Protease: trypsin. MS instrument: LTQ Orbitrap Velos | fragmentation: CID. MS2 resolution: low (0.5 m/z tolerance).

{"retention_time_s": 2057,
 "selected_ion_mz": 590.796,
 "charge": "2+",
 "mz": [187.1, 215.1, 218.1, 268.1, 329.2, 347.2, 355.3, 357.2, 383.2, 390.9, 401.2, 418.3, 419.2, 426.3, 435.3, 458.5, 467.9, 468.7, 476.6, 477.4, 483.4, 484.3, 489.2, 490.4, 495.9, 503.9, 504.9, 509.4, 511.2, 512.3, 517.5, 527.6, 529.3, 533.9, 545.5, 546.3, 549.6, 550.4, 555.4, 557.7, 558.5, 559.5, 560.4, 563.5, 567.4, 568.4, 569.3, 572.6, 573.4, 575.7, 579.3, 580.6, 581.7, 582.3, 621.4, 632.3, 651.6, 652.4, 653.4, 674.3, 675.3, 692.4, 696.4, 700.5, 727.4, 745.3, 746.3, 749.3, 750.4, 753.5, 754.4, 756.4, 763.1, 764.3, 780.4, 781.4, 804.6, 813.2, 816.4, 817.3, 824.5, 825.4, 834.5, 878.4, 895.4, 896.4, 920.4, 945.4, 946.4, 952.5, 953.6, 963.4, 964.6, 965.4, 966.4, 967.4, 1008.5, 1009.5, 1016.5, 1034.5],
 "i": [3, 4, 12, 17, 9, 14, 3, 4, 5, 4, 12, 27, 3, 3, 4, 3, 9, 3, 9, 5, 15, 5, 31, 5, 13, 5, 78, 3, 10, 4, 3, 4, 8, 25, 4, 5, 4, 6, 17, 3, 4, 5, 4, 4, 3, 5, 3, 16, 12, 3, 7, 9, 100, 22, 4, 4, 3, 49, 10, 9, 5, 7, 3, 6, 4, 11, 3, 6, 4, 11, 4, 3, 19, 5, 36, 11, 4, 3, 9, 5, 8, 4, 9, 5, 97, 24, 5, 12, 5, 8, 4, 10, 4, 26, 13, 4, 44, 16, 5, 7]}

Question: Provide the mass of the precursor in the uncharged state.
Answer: It comes to 1179.577 Da, via (m/z − 1.00728) × 2.

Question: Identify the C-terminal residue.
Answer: K (lysine).

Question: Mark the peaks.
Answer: 218.1: y2, 347.2: y3, 418.3: y4, 489.2: y5, 652.4: y6, 780.4: y7, 895.4: y8, 1008.5: y9, 504.9: y9^2+, 555.4: y10^2+, 401.2: b4, 529.3: b5, 692.4: b6, 834.5: b8, 963.4: b9, 1034.5: b10, 329.2: y3-H2O, 878.4: y8-NH3, 495.9: y9-H2O^2+, 268.1: b3-H2O, 383.2: b4-H2O, 511.2: b5-H2O, 674.3: b6-H2O, 745.3: b7-H2O, 816.4: b8-H2O, 945.4: b9-H2O, 1016.5: b10-H2O, 581.7: parent-H2O^2+, 419.2: y4 M+1, 490.4: y5 M+1, 653.4: y6 M+1, 781.4: y7 M+1, 896.4: y8 M+1, 1009.5: y9 M+1

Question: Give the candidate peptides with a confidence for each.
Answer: ATIDQYAAEAK
Est. probability: 99%

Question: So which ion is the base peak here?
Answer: The peak at m/z 581.7 is parent-H2O^2+: the whole peptide after loss of water.

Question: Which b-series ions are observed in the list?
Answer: b4, b5, b6, b8, b9 and b10.

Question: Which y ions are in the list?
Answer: y2, y3, y4, y5, y6, y7, y8, y9 and y10.